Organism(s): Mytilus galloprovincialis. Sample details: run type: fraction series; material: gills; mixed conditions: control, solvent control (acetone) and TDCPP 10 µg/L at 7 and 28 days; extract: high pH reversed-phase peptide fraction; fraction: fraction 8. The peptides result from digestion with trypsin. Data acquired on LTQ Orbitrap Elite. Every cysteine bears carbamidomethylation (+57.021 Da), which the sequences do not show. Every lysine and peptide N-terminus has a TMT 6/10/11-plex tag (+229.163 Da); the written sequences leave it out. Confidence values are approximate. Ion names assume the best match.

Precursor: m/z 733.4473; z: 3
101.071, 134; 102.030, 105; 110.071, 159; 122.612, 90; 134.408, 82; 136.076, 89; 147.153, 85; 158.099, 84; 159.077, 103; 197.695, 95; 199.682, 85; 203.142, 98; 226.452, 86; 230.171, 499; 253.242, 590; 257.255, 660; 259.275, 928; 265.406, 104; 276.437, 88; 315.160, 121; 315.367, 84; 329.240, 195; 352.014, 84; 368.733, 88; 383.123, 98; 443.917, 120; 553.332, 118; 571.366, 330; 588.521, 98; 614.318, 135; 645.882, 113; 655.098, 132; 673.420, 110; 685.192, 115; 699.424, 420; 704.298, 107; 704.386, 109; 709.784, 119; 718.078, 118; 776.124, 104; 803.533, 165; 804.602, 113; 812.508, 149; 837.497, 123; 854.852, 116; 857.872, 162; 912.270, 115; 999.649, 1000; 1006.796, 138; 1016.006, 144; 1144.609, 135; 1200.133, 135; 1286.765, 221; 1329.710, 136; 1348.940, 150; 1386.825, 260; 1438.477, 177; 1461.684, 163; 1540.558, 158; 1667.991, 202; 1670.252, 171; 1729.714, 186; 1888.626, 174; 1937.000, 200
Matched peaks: 803.533 (y5), 999.649 (y7 +PV), 1386.825 (y11), 329.240 (b1 +V), 571.366 (b3 +LE), 699.424 (b4 +Q), 812.508 (b5 +L), 673.420 (y4-NH3), 101.071 (Imm-Q), 230.171 (intact tag)
Interpretation: VLEQLTGQTPVLSKAR
How sure: 0.90
Competing matches: none in contention
Chemical formula: C92[13C]8H174N24[15N]2O28 | Matched intensity: 28% | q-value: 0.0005 | Protein match: Large subunit ribosomal protein L11e (MGAL_10B041348, A0A8B6DFD0) | Measured neutral mass: 2197.320 Da